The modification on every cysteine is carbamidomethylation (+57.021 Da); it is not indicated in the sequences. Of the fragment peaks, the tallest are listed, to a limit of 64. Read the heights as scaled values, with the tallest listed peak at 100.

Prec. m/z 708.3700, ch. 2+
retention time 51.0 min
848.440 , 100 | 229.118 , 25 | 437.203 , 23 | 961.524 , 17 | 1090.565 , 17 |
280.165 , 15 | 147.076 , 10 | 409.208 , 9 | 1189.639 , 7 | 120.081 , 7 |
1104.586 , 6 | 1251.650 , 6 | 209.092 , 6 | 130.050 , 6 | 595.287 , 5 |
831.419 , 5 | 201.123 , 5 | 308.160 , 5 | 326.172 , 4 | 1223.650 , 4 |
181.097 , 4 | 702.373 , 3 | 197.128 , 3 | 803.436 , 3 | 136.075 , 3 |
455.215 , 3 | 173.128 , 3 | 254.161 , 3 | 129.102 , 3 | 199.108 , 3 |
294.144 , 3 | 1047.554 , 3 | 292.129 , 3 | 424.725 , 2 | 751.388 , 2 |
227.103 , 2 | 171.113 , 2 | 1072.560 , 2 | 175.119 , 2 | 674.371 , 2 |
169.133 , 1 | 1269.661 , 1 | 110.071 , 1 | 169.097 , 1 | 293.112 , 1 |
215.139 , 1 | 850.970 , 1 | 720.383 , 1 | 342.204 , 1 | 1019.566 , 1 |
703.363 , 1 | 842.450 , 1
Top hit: EPVEIPRPFGFQ
Estimated confidence: 99%
Mass error: +0.7 ppm
Explained intensity: 83%
Bond coverage: 8 of 11
Residues the ladder does not order: E1-P2, P8-G10
Annotation:
848.440 , 100 y7 | 229.118 , 25 VE internal | 437.203 , 23 b4-H2O | 961.524 , 17 y8 | 1090.565 , 17 y9 |
280.165 , 15 unassigned | 147.076 , 10 y1 | 409.208 , 9 unassigned | 1189.639 , 7 y10 | 120.081 , 7 Imm-F |
1104.586 , 6 b10-H2O | 1251.650 , 6 b11-H2O | 209.092 , 6 b2-H2O | 130.050 , 6 y1-NH3 | 595.287 , 5 y5 |
831.419 , 5 y7-NH3 | 201.123 , 5 VE-CO internal | 308.160 , 5 b3-H2O | 326.172 , 4 b3 | 1223.650 , 4 unassigned |
181.097 , 4 unassigned | 702.373 , 3 PRPFGF internal | 197.128 , 3 PV internal | 803.436 , 3 b7-H2O | 136.075 , 3 unassigned |
455.215 , 3 b4 | 173.128 , 3 unassigned | 254.161 , 3 PR internal | 129.102 , 3 unassigned | 199.108 , 3 a2 |
294.144 , 3 y2 | 1047.554 , 3 b9-H2O | 292.129 , 3 unassigned | 424.725 , 2 y7++ | 751.388 , 2 y6 |
227.103 , 2 b2 | 171.113 , 2 unassigned | 1072.560 , 2 y9-H2O | 175.119 , 2 unassigned | 674.371 , 2 unassigned |
169.133 , 1 PV-CO internal | 1269.661 , 1 b11 | 110.071 , 1 unassigned | 169.097 , 1 unassigned | 293.112 , 1 unassigned |
215.139 , 1 unassigned | 850.970 , 1 unassigned | 720.383 , 1 unassigned | 342.204 , 1 VEI internal | 1019.566 , 1 unassigned |
703.363 , 1 unassigned | 842.450 , 1 unassigned

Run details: The material is from Homo sapiens. Dissociation method: HCD.